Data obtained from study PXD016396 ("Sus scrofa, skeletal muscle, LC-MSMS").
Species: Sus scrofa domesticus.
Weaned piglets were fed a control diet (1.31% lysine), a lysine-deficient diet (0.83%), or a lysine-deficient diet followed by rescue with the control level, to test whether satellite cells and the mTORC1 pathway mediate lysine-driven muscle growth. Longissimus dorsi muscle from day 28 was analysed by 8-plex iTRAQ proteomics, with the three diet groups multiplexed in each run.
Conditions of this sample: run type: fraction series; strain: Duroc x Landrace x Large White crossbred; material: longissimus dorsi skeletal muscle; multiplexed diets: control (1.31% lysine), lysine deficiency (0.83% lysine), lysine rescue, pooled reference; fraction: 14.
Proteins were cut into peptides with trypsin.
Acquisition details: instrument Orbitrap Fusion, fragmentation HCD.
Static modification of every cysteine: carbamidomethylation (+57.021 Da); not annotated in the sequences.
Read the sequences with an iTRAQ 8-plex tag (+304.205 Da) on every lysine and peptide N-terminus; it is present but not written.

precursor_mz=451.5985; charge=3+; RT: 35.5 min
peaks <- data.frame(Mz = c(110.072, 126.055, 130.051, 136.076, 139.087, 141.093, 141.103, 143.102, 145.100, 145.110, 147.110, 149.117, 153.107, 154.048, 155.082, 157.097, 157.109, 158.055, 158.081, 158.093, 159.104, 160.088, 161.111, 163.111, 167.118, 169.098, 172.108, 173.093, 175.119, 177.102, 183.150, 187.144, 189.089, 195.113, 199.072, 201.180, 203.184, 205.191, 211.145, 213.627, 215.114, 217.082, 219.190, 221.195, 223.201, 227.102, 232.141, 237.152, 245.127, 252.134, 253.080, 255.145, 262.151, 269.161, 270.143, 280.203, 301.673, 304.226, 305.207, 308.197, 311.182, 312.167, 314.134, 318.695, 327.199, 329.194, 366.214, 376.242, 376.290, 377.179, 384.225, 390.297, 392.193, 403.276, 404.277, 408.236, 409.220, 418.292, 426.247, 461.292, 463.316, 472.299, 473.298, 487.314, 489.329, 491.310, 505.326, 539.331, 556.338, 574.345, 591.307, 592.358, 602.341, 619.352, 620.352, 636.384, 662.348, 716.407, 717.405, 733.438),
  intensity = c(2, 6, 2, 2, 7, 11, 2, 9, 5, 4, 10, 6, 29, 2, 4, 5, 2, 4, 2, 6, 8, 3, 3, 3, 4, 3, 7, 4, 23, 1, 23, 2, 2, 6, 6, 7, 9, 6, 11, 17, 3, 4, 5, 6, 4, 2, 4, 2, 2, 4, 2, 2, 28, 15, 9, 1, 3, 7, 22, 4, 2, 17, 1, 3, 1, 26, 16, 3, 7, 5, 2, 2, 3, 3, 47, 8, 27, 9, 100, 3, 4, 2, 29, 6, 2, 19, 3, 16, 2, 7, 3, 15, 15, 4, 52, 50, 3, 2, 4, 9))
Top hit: VSEPPLPPGR
Assignment confidence: 99%
Calculated mass: 1351.7767 Da
Bonds covered: 8 of 9
Precursor neutral mass: 1351.774 Da
Ions assigned:
175.12 → y1
232.14 → y2
329.19 → y3
426.25 → y4
213.63 → y4^2+
539.33 → y5
636.38 → y6
318.70 → y6^2+
733.44 → y7
491.31 → b2
620.35 → b3
717.41 → b4
157.11 → y1-H2O
158.09 → y1-NH3
215.11 → y2-NH3
311.18 → y3-H2O
312.17 → y3-NH3
408.24 → y4-H2O
409.22 → y4-NH3
619.35 → y6-NH3
716.41 → y7-NH3
473.30 → b2-H2O
602.34 → b3-H2O
376.29 → a1
463.32 → a2
592.36 → a3
155.08 → internal PG
167.12 → internal PP-CO
183.15 → internal PL-CO
189.09 → internal SE-CO
195.11 → internal PP
199.07 → internal SE-H2O
211.15 → internal PL
217.08 → internal SE
227.10 → internal EP
252.13 → internal PPG
308.20 → internal PPL
314.13 → internal SEP